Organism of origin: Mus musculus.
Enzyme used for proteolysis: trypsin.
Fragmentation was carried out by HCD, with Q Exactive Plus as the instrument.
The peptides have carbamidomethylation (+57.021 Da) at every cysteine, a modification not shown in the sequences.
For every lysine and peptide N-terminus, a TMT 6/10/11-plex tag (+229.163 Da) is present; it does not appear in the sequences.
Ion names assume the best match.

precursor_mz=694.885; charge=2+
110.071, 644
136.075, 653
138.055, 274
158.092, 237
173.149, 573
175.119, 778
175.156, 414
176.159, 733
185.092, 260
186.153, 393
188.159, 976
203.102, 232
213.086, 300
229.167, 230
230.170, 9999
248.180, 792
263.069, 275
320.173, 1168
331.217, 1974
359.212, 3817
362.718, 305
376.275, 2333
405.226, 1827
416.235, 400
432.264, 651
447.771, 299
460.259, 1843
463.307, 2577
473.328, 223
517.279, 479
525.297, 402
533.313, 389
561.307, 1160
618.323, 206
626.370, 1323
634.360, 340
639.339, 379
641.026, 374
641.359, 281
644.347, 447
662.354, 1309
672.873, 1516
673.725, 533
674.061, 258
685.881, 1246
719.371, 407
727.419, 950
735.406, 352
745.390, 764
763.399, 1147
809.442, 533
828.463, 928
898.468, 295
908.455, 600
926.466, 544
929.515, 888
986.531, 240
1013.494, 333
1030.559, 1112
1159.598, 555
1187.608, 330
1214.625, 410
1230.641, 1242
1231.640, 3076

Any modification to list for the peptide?
The answer is no.

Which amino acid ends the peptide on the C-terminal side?
Lysine, symbol K.

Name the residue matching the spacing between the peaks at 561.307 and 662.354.
The step is 101.047; threonine (T) has residue mass 101.048 and matches it.

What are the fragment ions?
imm Y at 136.075, internal TT-H2O at 185.092, internal TT at 203.102, intact tag at 230.170, a1 at 331.217, b1 at 359.212, y1 at 376.275, a2 at 432.264, b2 at 460.259, y2 at 463.307, a3 at 533.313, b3 at 561.307, y3 at 626.370, a4 at 634.360, b4-H2O at 644.347, b4 at 662.354, p-H2O++ at 685.881, y4 at 727.419, a5 at 735.406, b5-H2O at 745.390, b5 at 763.399, y5 at 828.463, a6 at 898.468, b6-H2O at 908.455, b6 at 926.466, y6 at 929.515, b7 at 1013.494, y7 at 1030.559

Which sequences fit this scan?
ETTTTYSK (confidence 0.99)

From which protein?
Lamina-associated polypeptide 2, isoforms alpha/zeta (Tmpo, Q61033), residues 314 to 321.

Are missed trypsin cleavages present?
Missed cleavages: none.